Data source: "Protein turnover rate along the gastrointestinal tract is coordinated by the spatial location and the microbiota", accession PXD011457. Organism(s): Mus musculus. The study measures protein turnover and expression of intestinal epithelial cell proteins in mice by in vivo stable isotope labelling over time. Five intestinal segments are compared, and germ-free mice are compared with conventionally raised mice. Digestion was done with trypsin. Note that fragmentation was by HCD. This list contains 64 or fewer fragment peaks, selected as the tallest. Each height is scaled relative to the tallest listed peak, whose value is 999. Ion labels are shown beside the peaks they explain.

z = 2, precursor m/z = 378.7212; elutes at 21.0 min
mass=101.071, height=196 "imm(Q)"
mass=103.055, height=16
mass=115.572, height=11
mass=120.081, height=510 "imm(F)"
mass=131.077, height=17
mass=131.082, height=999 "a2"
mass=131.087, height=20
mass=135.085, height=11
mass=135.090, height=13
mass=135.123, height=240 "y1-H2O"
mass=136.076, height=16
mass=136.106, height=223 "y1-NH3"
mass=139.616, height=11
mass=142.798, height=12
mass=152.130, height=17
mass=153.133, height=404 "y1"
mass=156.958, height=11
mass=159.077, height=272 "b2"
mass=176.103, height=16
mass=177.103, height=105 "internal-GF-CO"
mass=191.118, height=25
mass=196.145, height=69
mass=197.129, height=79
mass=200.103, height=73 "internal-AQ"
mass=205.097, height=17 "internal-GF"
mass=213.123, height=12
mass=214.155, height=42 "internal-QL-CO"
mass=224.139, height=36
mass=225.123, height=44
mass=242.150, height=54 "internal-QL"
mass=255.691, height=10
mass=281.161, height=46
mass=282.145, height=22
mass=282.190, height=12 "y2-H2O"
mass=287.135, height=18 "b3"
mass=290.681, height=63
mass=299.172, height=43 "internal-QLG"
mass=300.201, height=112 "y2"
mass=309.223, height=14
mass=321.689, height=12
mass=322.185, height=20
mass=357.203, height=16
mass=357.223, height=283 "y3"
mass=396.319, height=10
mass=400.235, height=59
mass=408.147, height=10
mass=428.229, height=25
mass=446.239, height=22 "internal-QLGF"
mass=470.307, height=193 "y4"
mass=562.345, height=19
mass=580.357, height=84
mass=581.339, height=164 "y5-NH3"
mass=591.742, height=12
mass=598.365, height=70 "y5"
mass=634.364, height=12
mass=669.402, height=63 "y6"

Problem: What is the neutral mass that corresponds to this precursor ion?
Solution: The expression (m/z − 1.00728) × 2 evaluates to 755.428 Da.

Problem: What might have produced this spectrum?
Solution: SAQLGFK(+6.02) (very strong)

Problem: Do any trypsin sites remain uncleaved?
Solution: No missed sites.